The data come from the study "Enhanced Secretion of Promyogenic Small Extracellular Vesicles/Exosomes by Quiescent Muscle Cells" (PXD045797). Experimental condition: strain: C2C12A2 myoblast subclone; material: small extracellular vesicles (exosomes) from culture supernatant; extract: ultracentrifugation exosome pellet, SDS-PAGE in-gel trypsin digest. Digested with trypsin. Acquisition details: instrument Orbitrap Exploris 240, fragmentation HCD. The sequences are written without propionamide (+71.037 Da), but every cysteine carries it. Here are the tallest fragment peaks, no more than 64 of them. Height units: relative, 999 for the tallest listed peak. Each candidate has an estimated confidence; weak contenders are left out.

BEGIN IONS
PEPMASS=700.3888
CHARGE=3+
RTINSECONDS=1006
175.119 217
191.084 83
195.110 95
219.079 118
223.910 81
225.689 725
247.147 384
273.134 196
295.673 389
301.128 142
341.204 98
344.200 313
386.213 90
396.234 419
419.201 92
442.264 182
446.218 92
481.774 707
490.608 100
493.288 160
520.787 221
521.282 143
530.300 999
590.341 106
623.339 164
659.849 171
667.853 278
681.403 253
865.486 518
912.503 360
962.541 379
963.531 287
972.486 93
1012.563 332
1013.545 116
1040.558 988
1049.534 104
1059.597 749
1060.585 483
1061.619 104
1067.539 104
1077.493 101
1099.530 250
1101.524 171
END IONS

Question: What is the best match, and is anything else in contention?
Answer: RAPAPPPPQQPPPSPVVPNR 99%

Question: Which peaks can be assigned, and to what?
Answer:
y1 175.119
y3 386.213
y6 681.403
y6++ 341.204
y8 865.486
y9 962.541
y9++ 481.774
y10 1059.597
y10++ 530.300
b4 396.234
b5 493.288
b5++ 247.147
b6 590.341
b6++ 295.673
b7++ 344.200
b9 912.503
b10 1040.558
b10++ 520.787
a10 1012.563
internal PP 195.110